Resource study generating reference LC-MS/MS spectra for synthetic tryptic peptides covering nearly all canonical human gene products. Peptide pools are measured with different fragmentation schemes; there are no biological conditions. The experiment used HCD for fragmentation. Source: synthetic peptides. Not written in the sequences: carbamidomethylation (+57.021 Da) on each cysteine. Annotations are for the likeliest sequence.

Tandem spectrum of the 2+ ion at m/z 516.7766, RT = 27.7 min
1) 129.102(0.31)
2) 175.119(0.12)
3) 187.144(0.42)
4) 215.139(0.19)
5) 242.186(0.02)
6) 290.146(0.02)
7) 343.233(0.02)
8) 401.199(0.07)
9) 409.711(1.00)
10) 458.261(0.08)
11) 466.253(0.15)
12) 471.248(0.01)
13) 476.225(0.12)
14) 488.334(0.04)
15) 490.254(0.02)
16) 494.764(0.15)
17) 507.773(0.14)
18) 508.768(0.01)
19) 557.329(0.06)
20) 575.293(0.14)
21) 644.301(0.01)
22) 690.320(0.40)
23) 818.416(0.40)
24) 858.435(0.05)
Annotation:
- 175.119: y1
- 187.144: a2
- 215.139: b2
- 242.186: internal LK
- 290.146: y2
- 343.233: b3
- 401.199: y6-NH3^2+
- 409.711: y6^2+
- 458.261: b4
- 466.253: y7^2+
- 476.225: y3
- 507.773: parent-H2O^2+
- 557.329: b5
- 575.293: y4
- 690.320: y5
- 818.416: y6
- 858.435: b7
Leading candidate: TLKDVWDR
Posterior probability: 0.99
Also possible: n/a
Mods: none
Formula: C46H73N13O14
Theoretical neutral mass: 1031.5400 Da
Error: -1.3 ppm
Residues the ladder does not order: none